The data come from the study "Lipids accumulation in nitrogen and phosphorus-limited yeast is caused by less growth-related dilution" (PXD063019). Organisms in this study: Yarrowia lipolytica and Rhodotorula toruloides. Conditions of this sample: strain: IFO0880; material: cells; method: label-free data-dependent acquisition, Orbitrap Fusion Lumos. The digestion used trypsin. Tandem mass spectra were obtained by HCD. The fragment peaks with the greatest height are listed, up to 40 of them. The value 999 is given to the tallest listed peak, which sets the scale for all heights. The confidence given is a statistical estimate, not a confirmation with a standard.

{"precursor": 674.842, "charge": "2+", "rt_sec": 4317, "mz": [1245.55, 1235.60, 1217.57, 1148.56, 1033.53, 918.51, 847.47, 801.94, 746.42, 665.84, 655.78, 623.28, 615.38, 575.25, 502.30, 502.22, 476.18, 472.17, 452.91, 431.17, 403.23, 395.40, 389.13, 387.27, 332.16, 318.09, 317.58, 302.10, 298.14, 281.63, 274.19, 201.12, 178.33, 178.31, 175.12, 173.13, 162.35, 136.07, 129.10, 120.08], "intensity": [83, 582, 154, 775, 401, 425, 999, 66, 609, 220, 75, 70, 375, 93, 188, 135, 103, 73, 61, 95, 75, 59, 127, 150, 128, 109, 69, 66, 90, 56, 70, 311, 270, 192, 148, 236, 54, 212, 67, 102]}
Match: LSDDATMLDLVR - 0.99
Intensity explained: 77%
Observed mass: 1347.669 Da
Annotation:
175.12  y1 +R
274.19  y2 +V
387.27  y3 +L
502.30  y4 +D
615.38  y5 +L
746.42  y6 +M
847.47  y7 +T
918.51  y8 +A
1033.53  y9 +D
1148.56  y10 +D
1235.60  y11 +S
201.12  b2 +LS
431.17  b4 +DD
502.22  b5 +A
1217.57  y11-H2O
298.14  b3-H2O
173.13  a2
665.84  parent-H2O++
302.10  int. DDA
318.09  int. SDD
389.13  int. SDDA